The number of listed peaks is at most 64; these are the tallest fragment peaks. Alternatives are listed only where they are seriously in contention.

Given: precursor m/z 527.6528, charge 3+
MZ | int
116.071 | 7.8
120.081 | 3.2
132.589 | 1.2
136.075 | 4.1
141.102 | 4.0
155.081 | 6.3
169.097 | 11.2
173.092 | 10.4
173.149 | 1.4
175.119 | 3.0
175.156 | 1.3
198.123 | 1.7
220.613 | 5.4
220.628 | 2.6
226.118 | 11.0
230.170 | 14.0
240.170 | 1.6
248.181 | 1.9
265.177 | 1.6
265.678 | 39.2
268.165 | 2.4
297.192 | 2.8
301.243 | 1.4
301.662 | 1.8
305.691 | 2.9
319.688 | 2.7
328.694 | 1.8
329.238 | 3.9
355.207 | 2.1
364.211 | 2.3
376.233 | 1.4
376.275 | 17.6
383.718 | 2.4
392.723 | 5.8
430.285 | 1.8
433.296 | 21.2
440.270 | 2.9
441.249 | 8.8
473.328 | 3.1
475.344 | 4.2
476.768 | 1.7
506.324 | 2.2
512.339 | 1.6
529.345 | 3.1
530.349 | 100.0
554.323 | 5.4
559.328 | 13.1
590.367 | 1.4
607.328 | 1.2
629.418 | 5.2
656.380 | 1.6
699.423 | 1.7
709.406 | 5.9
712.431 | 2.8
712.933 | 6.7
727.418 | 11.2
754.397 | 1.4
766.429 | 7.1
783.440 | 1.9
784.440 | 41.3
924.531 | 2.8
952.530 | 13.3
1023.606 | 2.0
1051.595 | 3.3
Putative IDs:
#1 (+229.16)-VTEPAGPAVPGK(+229.16) (very high)
Formula: C66[13C]8H123N15[15N]2O20 | Monoisotopic mass: 1579.9339 Da | Protein: MerR family transcriptional regulator (E8L03_00330, A0ABX6NA40) | Protein's organism: Oceanidesulfovibrio marinus | Residues whose order the peaks leave open: P7-A8
Peak identities:
141.10,internal-PA-CO
155.08,internal-GP
169.10,internal-PA
226.12,internal-PAG
230.17,tag ion
265.68,y3²⁺
268.17,internal-PAV
301.24,a1
329.24,b1
376.28,y1
430.29,b2
433.30,y2
512.34,y3-H2O
530.35,y3
559.33,b3
629.42,y4
656.38,b4
699.42,a5
709.41,b5-H2O
727.42,b5
766.43,b6-H2O
784.44,b6
924.53,a8
952.53,b8
1023.61,a9
1051.60,b9

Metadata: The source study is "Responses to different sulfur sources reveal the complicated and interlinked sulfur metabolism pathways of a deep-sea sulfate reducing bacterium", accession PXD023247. The sample under study is from Oceanidesulfovibrio marinus. Experimental condition: run type: fraction series; strain: CS1; material: cells. The protein sample was treated with trypsin for digestion. Instrument used: Q Exactive Plus. Fragmentation used: HCD.